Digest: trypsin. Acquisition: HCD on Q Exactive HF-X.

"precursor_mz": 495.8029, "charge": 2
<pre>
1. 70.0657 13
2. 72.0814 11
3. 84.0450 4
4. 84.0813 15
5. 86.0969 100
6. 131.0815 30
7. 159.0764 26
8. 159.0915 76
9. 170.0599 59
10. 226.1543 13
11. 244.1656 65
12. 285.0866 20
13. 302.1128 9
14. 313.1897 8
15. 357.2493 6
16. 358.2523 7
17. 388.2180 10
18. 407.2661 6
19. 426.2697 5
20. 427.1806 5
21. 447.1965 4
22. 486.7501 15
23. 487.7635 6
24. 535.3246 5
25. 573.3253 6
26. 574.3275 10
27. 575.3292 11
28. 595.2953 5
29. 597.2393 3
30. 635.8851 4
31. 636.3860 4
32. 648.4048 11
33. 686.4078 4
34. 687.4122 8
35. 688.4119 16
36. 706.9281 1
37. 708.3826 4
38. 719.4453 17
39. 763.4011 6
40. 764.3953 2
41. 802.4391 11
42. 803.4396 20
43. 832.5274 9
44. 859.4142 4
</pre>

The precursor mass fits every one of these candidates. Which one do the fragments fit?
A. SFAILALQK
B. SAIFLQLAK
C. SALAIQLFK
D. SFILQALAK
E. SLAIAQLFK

C
Compare the matched b and y ions: 0 for A, 3 for B, 6 for C, 0 for D and 3 for E.

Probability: 0.99
Peak annotations: 407.2661 y3+ | 535.3246 y4+ | 648.4048 y5+ | 719.4453 y6+ | 832.5274 y7+ | 159.0764 b2+ | 131.0815 a2+ | 244.1656 a3+ | 313.1897 AIQ internal | 426.2697 LAIQ internal | 84.0450 imm. Q-NH3 | 84.0813 imm. K-NH3 | 86.0969 imm. L/I